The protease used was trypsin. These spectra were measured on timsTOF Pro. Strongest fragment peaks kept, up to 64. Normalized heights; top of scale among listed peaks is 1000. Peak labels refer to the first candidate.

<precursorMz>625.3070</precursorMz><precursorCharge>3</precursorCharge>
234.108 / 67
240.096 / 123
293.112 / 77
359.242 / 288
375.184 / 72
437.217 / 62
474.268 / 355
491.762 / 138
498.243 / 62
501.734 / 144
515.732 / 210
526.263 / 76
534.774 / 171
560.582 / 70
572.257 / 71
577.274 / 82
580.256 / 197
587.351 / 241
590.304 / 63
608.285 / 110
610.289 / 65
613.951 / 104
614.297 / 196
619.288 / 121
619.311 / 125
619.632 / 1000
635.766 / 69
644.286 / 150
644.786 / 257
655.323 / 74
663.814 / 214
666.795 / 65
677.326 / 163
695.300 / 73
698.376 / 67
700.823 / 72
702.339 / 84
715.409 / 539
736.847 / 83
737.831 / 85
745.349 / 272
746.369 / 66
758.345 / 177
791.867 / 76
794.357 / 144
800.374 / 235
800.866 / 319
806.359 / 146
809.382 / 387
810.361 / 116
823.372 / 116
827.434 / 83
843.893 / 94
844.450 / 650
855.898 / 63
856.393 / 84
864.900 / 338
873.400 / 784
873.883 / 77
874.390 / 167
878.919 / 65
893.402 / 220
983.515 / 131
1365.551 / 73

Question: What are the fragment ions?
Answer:
- 359.242: y3 +ALR
- 474.268: y4 +D
- 587.351: y5 +I
- 715.409: y6 +Q
- 844.450: y7 +E
- 534.774: y9++ +SH
- 663.814: y11++ +EE
- 745.349: y12++ +Y
- 809.382: y13++ +Q
- 873.400: y14++ +Q
- 677.326: b5
- 806.359: b6 +E
- 893.402: b7 +S
- 515.732: b8++ +H
- 580.256: b9++ +E
- 644.286: b10++ +Q
- 700.823: b11++ +I
- 758.345: b12++ +D
- 698.376: y6-NH3
- 827.434: y7-NH3
- 526.263: y9-NH3++
- 736.847: y12-NH3++
- 800.374: y13-H2O++
- 800.866: y13-NH3++
- 864.900: y14-NH3++
- 635.766: b10-NH3++
- 619.311: precursor-H2O+++
- 619.632: precursor-NH3+++
- 293.112: internal YE

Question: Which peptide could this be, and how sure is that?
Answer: KQQYEESHEQIDALR (confidence 0.99)